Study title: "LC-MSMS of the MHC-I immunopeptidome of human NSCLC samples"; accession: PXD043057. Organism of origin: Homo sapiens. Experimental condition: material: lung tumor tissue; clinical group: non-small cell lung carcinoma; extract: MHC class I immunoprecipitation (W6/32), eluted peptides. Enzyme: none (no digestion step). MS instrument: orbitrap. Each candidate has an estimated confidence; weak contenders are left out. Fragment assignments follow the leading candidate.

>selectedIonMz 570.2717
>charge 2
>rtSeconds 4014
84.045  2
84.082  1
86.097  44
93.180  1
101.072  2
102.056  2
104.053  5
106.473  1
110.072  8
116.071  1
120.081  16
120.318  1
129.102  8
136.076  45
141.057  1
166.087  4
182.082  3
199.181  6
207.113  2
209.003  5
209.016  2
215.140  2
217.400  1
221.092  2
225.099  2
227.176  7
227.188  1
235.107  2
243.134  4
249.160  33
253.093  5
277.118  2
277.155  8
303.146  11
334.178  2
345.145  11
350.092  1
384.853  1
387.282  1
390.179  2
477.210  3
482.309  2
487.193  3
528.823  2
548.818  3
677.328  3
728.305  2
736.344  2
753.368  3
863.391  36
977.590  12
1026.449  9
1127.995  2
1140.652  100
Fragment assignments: 166.09: y1+, 303.15: y2+, 390.18: y3+, 477.21: y4+, 677.33: y6+, 863.39: y8+, 1026.45: y9+, 277.16: b2+, 334.18: b3+, 249.16: a2+, 221.09: int YG, 225.10: int SH, 84.05: immonium E-H2O, 86.10: immonium L/I, 102.06: immonium E, 110.07: immonium H, 120.08: immonium F, 136.08: immonium Y
Putative peptide: IYGESISSHF
Confidence: very high, 99%
Mods: none
Chemical formula: C52H74N12O17
Calculated monoisotopic mass: 1138.5295 Da
Backbone bonds with an ion: 8 of 9
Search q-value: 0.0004
Precursor neutral mass: 1138.529 Da
Residues whose order the peaks leave open: S5-I6